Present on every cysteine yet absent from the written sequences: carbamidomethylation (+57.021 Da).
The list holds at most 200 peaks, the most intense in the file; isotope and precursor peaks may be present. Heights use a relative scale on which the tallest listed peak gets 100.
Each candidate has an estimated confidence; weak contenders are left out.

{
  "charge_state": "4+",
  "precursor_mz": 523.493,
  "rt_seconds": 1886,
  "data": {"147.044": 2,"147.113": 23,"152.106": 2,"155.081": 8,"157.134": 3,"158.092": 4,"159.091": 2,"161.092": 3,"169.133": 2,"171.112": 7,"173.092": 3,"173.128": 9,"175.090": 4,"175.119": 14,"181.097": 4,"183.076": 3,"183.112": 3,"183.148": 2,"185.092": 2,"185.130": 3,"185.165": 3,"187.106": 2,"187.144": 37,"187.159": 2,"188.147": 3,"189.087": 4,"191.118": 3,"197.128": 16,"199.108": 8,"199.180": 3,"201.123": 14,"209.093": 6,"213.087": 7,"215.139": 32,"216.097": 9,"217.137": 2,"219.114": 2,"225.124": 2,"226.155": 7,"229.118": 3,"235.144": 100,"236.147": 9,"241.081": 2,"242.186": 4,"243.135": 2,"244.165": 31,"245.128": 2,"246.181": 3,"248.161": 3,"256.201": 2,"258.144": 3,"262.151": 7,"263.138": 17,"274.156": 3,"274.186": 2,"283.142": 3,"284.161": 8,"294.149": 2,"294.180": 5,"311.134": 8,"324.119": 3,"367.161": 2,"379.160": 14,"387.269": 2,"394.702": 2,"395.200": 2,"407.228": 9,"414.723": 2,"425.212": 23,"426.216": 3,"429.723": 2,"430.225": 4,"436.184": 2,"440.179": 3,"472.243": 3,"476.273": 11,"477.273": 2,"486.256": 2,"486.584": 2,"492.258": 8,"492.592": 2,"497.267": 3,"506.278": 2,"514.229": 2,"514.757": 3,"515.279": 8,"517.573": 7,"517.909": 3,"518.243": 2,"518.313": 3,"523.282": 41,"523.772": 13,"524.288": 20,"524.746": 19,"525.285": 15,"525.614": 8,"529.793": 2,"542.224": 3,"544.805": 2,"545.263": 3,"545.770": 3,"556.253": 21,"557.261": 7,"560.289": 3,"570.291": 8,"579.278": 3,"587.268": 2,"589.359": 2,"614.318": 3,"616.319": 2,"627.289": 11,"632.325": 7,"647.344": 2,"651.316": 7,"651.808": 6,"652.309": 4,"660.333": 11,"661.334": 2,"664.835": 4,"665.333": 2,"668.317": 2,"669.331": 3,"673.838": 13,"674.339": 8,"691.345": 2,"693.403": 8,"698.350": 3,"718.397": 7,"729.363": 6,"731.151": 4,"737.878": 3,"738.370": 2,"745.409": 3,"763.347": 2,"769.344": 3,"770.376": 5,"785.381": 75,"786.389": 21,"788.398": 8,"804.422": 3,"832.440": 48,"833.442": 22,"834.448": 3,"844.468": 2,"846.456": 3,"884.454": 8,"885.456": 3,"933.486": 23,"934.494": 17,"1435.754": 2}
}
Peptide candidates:
* IKEEMSKDQPDYAMYSR: 90%
Modified residues: none
Chemical formula: C89H139N23O31S2
Monoisotopic mass: 2089.9449 Da
Backbone bonds with an ion: 8 of 16
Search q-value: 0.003
Protein: Dedicator of cytokinesis protein 2 (DOCK2, Q92608)
Species: Homo sapiens
Observed mass: 2089.943 Da
Stretches of unproven order: I1-K2, E3-Q9, P10-D11
Fragment assignments: 158.09 y1-NH3 | 175.12 y1 | 242.19 b2 | 245.13 y2-NH3 | 262.15 y2 | 414.72 b7-H2O 2+ | 425.21 y3 | 426.22 y3 M+1 | 545.26 b9 2+ | 545.77 b9 2+ M+1 | 556.25 y4 | 557.26 y4 M+1 | 627.29 y5 | 651.32 b11 2+

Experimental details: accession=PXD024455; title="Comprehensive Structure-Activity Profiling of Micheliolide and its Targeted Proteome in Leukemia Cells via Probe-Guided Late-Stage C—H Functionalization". In terms of species, the sample is from Homo sapiens. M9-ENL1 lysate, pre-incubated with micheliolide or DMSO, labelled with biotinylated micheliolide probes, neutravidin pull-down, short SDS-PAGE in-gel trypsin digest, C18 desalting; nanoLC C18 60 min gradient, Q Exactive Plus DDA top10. The sample: strain: M9-ENL1; material: cell lysate; extract: neutravidin pull-down with biotinylated micheliolide probe. Protease for the digest: trypsin. MS/MS on Q Exactive Plus, fragmentation by HCD.